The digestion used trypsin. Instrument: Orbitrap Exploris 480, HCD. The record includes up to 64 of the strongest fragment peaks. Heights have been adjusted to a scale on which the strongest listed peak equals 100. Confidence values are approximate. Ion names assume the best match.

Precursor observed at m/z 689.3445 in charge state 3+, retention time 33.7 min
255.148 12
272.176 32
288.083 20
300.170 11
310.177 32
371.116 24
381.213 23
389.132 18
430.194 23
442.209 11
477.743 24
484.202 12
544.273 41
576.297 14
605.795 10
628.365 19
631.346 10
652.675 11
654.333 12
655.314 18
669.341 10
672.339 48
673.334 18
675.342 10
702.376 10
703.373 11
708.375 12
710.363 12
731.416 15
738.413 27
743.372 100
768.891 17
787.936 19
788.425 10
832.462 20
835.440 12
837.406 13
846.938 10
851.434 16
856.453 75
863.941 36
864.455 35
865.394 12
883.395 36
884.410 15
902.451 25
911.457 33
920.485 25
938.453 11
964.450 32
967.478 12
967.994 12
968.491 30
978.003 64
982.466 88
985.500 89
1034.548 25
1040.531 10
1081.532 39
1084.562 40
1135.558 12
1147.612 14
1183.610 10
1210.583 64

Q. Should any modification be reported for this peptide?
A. None.

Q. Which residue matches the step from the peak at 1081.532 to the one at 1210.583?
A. Here the gap is 129.051, a match for glutamate (E) with its residue mass of 129.043.

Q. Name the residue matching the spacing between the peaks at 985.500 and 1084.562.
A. The residue mass of valine (V) is 99.068, which matches the gap of 99.062.

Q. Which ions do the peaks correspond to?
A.
m/z 310.177: y2 +YK
m/z 381.213: y3 +A
m/z 544.273: y4 +Y
m/z 672.339: y5 +Q
m/z 743.372: y6 +A
m/z 856.453: y7 +L
m/z 985.500: y8 +E
m/z 1084.562: y9 +V
m/z 768.891: y13++
m/z 846.938: y15++ +GV
m/z 911.457: y16++ +E
m/z 967.994: y17++ +L
m/z 883.395: b8
m/z 442.209: b8++
m/z 982.466: b9 +V
m/z 1081.532: b10 +V
m/z 1210.583: b11 +E
m/z 605.795: b11++
m/z 655.314: y5-NH3
m/z 967.478: y8-H2O
m/z 968.491: y8-NH3
m/z 902.451: y16-H2O++
m/z 865.394: b8-H2O
m/z 964.450: b9-H2O

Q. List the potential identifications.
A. MLEGVHDTVVELAQYAYK
Est. probability: 99%
Probable co-eluting peptide: DGDTLWLDLGSGAHAVTDVTFRPPSK/4 at m/z 689.60, with b3 288.083, b4 389.132, y6 731.416, y7 832.462, y10 1147.612